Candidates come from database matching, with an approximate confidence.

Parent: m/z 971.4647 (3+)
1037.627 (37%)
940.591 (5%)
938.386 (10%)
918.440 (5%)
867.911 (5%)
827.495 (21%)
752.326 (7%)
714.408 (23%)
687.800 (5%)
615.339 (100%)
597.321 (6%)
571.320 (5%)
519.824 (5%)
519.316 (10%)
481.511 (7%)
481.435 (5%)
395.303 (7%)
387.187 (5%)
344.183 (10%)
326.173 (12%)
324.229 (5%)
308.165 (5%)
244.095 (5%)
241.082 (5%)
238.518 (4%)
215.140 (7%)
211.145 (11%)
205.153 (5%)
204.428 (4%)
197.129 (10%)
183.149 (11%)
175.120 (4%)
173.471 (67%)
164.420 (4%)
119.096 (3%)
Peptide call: LTEVQDDK(cm)EEEEEENPLLVPLEEK
Estimated confidence: 35%
Observed mass: 2911.372 Da
Annotation:
615.339: y5
714.408: y6 +V
827.495: y7 +L
940.591: y8 +L
1037.627: y9 +P
519.316: y9++
215.140: b2 +LT
344.183: b3 +E
571.320: b5 +VQ
687.800: b11++
752.326: b12++ +E
938.386: b15++ +EEN
387.187: y3-H2O
597.321: y5-H2O
197.129: b2-H2O
326.173: b3-H2O
183.149: int PL-CO
211.145: int PL
244.095: int QD
324.229: int PLL

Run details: Species: Homo sapiens. Recorded for this sample: material: immortalized podocytes, streptavidin pulldown; treatment: BioID bait Cdc42; genotype: wild type. Proteolysis: trypsin. Data acquired on Orbitrap Fusion.